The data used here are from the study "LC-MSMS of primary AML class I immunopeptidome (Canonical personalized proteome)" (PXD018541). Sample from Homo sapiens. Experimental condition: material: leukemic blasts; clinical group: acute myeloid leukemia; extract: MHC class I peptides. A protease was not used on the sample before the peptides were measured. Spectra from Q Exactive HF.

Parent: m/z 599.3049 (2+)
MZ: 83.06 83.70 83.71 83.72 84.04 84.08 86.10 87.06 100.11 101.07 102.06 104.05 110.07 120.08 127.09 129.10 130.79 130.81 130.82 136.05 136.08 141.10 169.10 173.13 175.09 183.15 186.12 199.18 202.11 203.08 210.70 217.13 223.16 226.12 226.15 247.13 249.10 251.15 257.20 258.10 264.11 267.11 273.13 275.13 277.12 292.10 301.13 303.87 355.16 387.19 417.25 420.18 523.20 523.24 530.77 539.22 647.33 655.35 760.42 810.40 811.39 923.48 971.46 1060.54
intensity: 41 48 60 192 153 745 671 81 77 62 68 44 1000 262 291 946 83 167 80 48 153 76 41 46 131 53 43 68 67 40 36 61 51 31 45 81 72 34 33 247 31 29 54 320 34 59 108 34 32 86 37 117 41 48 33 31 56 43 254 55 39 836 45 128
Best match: HHYTIEREL, 95%
Modifications: none; Molecular formula: C53H80N16O16; Calculated monoisotopic mass: 1196.5938 Da; Mass error: +1.2 ppm; Bond coverage: 4 of 8; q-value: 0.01; From protein: Tyrosine-protein kinase SYK (SYK, P43405); Protein positions: 62-70; Protein's organism: Homo sapiens; Order not fixed by the main ion series: T4-E6, R7-L9
Peak identities:
84.04 → imm E-18
86.10 → imm L/I
102.06 → imm E
110.07 → imm H
136.08 → imm Y
247.13 → a2
275.13 → b2
417.25 → y3
420.18 → b3-18
530.77 → y8^2
760.42 → y6
923.48 → y7
1060.54 → y8